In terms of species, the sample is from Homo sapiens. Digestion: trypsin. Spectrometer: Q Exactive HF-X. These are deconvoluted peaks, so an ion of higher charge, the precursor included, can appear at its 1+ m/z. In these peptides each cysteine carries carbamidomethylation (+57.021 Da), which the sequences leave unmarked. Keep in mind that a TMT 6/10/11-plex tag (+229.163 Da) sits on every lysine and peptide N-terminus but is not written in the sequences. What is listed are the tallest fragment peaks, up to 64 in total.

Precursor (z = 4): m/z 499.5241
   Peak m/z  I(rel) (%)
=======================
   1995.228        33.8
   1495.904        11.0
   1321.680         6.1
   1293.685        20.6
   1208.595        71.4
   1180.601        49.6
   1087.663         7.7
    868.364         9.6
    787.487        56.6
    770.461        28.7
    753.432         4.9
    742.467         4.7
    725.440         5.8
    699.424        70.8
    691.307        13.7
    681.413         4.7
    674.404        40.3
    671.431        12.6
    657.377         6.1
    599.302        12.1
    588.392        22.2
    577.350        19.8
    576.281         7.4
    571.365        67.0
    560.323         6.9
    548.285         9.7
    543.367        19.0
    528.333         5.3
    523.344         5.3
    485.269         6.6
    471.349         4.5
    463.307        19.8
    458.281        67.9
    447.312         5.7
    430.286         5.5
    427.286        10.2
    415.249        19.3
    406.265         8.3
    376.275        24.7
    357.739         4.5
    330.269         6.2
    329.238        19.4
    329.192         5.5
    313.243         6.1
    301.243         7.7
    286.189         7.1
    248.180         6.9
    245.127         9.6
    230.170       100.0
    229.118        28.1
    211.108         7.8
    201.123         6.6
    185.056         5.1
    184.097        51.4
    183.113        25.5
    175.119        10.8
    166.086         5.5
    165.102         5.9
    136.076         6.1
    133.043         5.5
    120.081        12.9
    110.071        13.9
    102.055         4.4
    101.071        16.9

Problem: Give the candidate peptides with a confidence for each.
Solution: WCDCKLPNSK, probability 99%

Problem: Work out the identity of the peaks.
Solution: immonium C(cam) (133.043); whole tag (230.170); y4-NH3++ (329.192); y1 (376.275); y2 (463.307); a2 (548.285); y3-NH3 (560.323); b2 (576.281); y3 (577.350); y4-NH3 (657.377); y4 (674.404); b3 (691.307); y5-NH3 (770.461); y5 (787.487); a5 (1180.601); b5 (1208.595); a6 (1293.685); b6 (1321.680)

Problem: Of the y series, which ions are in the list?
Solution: y1, y2, y3, y4 and y5.

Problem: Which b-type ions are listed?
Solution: b2, b3, b5 and b6.